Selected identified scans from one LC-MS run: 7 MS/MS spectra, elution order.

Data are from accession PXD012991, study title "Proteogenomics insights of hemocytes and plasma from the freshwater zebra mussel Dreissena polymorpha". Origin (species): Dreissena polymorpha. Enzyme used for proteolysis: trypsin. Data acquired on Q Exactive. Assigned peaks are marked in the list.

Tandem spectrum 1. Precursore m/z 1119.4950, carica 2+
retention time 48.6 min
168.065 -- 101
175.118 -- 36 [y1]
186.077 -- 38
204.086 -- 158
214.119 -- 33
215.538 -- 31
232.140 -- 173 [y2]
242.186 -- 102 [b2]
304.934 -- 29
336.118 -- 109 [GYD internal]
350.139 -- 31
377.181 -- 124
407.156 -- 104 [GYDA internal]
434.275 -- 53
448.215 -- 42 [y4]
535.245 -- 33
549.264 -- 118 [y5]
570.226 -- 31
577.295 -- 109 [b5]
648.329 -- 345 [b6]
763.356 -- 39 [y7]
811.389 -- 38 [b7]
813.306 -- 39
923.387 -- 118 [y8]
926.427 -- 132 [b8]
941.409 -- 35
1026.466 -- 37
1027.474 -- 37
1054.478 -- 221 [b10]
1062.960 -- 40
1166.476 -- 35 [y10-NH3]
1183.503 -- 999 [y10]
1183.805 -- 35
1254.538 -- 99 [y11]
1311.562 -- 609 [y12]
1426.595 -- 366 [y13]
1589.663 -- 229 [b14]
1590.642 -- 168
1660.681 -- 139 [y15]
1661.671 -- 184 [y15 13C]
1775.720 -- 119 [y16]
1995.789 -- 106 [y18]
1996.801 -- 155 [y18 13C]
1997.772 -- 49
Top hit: LKGYDAYDGAPYC[Carbamidomethyl]DVTSEGR picked at isotope +1, very strong, 99%
Share of listed intensity explained: 81%
Measured neutral mass: 2236.975 Da (M+1 peak)

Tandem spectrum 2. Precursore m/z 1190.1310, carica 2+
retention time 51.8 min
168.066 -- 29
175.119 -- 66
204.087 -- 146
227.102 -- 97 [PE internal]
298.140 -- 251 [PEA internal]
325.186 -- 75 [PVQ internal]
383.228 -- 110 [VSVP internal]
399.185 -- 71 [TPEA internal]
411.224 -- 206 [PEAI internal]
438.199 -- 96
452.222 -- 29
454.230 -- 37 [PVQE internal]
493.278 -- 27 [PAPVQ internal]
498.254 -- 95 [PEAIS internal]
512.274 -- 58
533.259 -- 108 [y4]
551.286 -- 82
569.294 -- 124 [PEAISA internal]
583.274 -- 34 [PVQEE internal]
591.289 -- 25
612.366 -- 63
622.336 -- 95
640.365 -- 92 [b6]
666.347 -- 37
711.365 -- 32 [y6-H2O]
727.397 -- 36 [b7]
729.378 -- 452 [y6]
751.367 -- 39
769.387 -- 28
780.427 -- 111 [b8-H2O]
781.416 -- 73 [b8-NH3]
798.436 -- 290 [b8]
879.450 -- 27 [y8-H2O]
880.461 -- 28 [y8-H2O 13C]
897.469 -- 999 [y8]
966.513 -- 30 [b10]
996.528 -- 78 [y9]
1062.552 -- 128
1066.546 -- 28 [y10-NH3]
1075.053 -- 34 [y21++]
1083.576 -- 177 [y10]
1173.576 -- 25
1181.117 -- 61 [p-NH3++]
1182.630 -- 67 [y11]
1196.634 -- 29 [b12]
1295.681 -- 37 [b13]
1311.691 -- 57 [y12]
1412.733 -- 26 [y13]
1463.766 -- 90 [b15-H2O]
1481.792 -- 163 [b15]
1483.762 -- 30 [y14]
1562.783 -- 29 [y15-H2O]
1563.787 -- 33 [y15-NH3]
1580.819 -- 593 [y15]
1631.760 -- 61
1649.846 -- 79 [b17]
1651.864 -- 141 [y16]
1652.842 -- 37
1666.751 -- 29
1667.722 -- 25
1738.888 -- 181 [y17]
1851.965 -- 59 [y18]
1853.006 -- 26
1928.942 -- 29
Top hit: KTPEAISAPATEVSVPAPVQEEK picked at isotope +1, very strong, 99%
Share of listed intensity explained: 82%
Protein's organism: Dreissena polymorpha
Measured neutral mass: 2378.247 Da (M+1 peak)

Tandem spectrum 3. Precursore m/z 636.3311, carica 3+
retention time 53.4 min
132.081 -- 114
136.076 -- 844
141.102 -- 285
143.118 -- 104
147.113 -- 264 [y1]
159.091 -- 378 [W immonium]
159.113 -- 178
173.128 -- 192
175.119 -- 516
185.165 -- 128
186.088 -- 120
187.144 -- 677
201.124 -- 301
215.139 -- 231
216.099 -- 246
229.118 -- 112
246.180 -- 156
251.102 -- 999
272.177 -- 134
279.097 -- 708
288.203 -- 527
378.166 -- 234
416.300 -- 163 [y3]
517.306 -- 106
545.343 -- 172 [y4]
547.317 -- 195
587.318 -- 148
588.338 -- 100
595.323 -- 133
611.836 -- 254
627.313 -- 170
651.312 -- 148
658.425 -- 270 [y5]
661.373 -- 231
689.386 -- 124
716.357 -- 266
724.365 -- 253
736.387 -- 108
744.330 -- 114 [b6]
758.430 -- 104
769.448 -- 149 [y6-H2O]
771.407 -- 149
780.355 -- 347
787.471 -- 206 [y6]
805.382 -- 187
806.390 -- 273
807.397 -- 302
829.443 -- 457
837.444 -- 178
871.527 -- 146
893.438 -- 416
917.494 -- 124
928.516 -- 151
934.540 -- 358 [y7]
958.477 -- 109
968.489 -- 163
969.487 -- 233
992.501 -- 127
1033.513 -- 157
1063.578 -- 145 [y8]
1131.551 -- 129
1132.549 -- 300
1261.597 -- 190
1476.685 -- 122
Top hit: WEKDANVEFELELRK picked at isotope +1, very strong, 98%
Share of listed intensity explained: 14%
Protein's organism: Dreissena polymorpha
Measured neutral mass: 1905.971 Da (M+1 peak)

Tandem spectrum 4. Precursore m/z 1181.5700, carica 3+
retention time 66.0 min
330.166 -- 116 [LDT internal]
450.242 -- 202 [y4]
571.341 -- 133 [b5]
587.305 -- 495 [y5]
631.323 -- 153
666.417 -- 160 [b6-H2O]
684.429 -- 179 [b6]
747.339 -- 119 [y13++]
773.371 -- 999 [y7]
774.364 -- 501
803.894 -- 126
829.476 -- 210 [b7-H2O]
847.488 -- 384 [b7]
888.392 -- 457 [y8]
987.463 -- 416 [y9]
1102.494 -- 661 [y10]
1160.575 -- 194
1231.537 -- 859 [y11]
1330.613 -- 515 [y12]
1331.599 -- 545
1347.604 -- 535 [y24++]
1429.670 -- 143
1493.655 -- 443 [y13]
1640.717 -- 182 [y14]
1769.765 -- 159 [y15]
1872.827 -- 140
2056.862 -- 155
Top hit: LKLDTIYPGQKEVNGDEFYVEDVDGEHGAFR picked at isotope +2, strong, 90%
Share of listed intensity explained: 79%
Protein's organism: Dreissena polymorpha
Measured neutral mass: 3541.688 Da (M+2 peak)

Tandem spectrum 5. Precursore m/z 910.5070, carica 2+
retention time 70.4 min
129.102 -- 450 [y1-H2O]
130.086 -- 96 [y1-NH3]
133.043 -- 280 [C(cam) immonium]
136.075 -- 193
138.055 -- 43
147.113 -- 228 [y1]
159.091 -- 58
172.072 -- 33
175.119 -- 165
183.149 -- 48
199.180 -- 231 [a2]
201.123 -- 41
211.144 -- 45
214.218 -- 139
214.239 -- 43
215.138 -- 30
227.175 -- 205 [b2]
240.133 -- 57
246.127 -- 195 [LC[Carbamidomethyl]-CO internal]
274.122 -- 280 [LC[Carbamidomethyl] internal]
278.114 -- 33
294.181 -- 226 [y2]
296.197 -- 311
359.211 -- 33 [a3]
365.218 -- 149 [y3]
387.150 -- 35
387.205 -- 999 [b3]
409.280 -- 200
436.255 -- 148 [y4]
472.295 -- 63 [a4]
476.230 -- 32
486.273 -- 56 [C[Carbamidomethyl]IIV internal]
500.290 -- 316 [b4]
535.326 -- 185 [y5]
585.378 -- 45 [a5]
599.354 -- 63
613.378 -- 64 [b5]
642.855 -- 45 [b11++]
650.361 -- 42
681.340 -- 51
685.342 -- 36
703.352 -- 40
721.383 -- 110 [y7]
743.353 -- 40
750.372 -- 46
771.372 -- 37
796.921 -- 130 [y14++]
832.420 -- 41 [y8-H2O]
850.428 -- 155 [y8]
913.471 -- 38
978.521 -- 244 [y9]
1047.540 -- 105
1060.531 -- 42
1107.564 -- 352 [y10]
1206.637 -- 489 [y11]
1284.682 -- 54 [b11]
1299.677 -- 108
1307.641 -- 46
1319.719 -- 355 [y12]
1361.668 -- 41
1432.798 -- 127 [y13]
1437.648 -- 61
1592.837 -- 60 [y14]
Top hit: LLC[Carbamidomethyl]IIVEKEADVAAFK picked at isotope +1, very strong, 99%
Share of listed intensity explained: 74%
Measured neutral mass: 1818.999 Da (M+1 peak)

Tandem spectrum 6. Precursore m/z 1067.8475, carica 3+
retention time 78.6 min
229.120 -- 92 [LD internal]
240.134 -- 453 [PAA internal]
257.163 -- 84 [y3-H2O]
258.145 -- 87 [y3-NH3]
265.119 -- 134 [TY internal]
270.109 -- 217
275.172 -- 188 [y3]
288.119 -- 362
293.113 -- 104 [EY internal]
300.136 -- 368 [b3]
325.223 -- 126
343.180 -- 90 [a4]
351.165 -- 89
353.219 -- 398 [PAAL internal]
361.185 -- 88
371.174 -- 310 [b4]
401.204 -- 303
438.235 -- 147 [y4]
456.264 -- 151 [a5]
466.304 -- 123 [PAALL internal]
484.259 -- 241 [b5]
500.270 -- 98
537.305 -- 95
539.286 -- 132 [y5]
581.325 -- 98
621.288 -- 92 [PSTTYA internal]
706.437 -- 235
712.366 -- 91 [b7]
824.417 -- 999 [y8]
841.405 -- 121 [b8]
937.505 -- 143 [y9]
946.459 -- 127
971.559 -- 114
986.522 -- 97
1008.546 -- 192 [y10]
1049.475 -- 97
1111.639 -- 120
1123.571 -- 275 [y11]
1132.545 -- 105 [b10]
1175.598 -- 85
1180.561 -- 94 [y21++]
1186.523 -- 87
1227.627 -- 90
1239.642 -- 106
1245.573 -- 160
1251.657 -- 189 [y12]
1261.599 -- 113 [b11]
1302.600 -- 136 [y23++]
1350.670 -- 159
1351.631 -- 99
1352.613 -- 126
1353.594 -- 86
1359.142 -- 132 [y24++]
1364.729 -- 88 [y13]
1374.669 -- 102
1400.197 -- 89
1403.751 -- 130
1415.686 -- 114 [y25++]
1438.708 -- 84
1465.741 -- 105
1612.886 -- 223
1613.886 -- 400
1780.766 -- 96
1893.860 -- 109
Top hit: MPAALLDEYQEETDETLKDALPSTTYAGK picked at isotope +1, very strong, 99%
Share of listed intensity explained: 57%
Protein's organism: Dreissena polymorpha
Measured neutral mass: 3200.521 Da (M+1 peak)

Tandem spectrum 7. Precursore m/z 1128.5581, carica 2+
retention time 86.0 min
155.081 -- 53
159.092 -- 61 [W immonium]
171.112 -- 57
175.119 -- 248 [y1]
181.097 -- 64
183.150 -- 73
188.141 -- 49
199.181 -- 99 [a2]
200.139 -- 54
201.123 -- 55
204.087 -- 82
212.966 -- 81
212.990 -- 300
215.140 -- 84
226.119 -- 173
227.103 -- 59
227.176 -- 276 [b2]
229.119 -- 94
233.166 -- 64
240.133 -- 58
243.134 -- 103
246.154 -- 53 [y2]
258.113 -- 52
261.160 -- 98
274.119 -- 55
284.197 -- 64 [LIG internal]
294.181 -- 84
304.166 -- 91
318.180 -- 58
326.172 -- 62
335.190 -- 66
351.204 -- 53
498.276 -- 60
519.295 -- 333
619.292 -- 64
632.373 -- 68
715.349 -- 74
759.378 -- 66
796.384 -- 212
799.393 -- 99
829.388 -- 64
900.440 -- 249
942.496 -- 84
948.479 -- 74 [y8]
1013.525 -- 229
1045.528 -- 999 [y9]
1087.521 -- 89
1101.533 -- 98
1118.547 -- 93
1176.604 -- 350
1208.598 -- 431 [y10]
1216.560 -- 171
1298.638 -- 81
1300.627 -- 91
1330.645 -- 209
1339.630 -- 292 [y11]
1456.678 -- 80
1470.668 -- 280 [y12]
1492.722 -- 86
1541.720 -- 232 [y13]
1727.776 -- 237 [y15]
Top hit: ILIGMGEAMMYPGMQSLWAR picked at isotope +1, strong, 90%
Share of listed intensity explained: 40%
Protein's organism: Dreissena polymorpha
Measured neutral mass: 2255.102 Da (M+1 peak)